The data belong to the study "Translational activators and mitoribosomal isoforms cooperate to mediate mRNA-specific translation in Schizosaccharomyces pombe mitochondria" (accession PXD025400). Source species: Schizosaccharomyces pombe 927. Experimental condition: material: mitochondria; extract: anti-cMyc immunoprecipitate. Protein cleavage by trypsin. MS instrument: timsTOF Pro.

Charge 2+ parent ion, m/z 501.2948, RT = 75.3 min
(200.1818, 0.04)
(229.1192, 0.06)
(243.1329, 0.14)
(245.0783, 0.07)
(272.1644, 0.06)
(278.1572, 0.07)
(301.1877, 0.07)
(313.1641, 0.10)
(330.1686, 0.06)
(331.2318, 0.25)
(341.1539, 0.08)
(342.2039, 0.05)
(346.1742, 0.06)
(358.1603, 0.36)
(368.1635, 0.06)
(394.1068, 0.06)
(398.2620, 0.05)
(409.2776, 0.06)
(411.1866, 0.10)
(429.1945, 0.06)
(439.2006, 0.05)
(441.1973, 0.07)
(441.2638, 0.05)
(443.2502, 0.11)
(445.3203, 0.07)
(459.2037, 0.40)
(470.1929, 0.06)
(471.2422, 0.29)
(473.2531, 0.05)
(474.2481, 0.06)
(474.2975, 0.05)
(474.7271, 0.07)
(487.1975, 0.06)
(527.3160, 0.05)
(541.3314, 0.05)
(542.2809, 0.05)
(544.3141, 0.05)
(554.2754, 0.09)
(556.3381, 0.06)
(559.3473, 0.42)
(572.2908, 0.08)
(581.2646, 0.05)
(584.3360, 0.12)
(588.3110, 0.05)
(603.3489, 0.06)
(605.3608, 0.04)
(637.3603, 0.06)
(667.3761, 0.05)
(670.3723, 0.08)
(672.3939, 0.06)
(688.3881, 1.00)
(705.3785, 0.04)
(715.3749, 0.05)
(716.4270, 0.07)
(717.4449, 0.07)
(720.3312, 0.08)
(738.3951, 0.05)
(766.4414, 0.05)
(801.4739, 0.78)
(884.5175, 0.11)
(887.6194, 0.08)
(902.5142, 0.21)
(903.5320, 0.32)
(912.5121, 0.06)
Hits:
#1 VTIEDILAK	confident, 99%
Modifications: none; Monoisotopic mass: 1000.5805 Da; Intensity explained: 53%; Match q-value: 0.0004; Neutral mass: 1000.575 Da
Ions assigned:
int(DI): 229.12
int(IE): 243.13
int(ED): 245.08
y3: 331.23
int(DIL): 342.20
int(IED): 358.16
b4: 443.25
int(IEDI): 471.24
y5-18: 541.33
y5: 559.35
y6-18: 670.37
y6: 688.39
b7-18: 766.44
y7: 801.47
y8-18: 884.52
y8: 902.51